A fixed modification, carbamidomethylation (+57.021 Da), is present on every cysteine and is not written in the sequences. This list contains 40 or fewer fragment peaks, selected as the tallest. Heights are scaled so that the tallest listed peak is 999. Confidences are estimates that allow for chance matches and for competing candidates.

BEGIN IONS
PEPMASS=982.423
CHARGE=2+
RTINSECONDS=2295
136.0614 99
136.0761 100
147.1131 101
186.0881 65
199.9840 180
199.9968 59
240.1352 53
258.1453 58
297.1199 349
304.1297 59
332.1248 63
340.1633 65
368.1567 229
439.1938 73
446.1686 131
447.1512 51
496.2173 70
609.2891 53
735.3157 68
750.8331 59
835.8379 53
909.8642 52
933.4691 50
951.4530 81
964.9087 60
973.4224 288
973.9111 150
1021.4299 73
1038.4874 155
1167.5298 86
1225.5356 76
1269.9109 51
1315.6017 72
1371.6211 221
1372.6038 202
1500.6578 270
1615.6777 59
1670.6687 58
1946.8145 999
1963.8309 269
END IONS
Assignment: QGYDEGFESGREEGFEK
P(correct): 99%
Modified residues: none
Calculated mass: 1962.8232 Da
Bond coverage: 9 of 16
Source protein: Flagellar assembly protein FliH (fliH, A0A0B7GVY6)
Measured neutral mass: 1962.831 Da
Explained peaks: 136.0761 -> imm(Y), 147.1131 -> y1+, 186.0881 -> b2+, 258.1453 -> y2-H2O+, 332.1248 -> b3-NH3+, 446.1686 -> b4-H2O+, 447.1512 -> b4-NH3+, 609.2891 -> y5+, 750.8331 -> y13++, 835.8379 -> b15-H2O++, 951.4530 -> y8+, 973.4224 -> precursor-H2O++, 973.9111 -> precursor-NH3++, 1038.4874 -> y9+, 1167.5298 -> y10+, 1371.6211 -> y12+, 1500.6578 -> y13+, 1615.6777 -> y14+, 1670.6687 -> b15-H2O+, 1963.8309 -> precursor+

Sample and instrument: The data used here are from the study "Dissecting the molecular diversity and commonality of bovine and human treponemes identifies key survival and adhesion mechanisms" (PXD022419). The proteins underwent trypsin digestion. Acquisition instrument: Q Exactive.